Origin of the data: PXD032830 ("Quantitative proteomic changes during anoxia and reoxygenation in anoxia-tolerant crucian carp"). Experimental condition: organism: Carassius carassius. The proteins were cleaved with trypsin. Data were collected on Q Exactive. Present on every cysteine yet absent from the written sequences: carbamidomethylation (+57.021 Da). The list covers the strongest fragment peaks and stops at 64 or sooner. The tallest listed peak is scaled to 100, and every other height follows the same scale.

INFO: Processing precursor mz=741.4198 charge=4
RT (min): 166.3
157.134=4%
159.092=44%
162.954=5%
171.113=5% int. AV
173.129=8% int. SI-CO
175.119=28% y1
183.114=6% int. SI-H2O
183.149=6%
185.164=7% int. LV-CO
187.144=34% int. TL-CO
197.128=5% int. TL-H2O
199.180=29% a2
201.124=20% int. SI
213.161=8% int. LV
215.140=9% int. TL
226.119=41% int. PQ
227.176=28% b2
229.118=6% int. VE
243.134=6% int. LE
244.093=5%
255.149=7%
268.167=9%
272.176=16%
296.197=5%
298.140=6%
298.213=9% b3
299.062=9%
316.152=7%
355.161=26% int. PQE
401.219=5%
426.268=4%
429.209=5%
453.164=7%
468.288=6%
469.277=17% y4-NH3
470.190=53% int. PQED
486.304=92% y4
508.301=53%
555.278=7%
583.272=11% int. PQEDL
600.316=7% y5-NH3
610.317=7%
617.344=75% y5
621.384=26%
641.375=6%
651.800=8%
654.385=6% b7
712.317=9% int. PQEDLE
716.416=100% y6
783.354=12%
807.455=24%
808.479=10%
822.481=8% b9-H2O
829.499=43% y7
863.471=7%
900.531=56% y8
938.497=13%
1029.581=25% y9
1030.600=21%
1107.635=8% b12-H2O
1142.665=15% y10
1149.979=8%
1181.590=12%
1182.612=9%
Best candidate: LLAVEAGVSIATLLPQEDLEALVMPTLR 90%
Elemental formula: C133H228N32O41S; Theoretical neutral mass: 2961.6460 Da; Error: +1.4 ppm; Cleavages seen: 11 of 27; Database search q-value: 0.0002; Measured neutral mass: 2961.650 Da; Residues the ladder does not order: V4-G7, V8-D18, P25-L27